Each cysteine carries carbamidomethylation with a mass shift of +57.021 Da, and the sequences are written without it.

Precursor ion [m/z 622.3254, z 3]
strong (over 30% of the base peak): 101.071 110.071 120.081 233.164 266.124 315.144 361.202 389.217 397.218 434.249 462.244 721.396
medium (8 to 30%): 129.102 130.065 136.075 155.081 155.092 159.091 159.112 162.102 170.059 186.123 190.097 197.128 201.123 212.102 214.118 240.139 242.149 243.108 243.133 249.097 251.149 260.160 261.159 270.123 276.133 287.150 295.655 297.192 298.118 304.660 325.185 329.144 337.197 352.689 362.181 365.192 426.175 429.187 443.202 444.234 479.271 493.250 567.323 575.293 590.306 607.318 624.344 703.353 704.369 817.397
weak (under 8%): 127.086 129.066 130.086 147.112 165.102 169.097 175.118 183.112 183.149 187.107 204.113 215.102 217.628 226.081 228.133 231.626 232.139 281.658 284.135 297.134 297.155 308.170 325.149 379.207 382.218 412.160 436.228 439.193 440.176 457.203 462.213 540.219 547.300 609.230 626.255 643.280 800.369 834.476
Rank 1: IFQWQNVDLPGGLHQL
Assignment confidence: almost certain
Mods: none
Calculated mass: 1863.9632 Da
Intensity explained: 57%
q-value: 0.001
Precursor neutral mass: 1863.954 Da
Termini: one end was not made by the enzyme
Order not shown by the fragments: I1-F2, V7-D8, G12-L13, Q15-L16
Labelled peaks:
  101.071 imm Q
  110.071 imm H
  120.081 imm F
  159.091 imm W
  212.102 int. PGG
  228.133 int. GGL
  233.164 a2
  242.149 y2-H2O
  243.133 y2-NH3
  260.160 y2
  261.159 b2
  308.170 int. GLH
  325.185 int. LPGG
  329.144 int. NVD
  352.689 y7-NH3++
  361.202 y7++
  365.192 int. GGLH
  379.207 y3-H2O
  389.217 b3
  397.218 y3
  429.187 int. WQN
  436.228 int. GLHQ
  443.202 int. QWQ
  457.203 int. QNVD
  462.213 int. FQW
  462.244 int. PGGLH
  547.300 a4
  567.323 y5
  575.293 b4
  590.306 int. PGGLHQ
  607.318 y6-NH3
  624.344 y6
  703.353 b5
  704.369 y7-NH3
  721.396 y7
  800.369 b6-NH3
  817.397 b6
  834.476 y8

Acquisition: The sample derives from Rattus norvegicus. Conditions of this sample: method: nanoLC-MS/MS, data-dependent acquisition, label-free. Digestion was done with trypsin.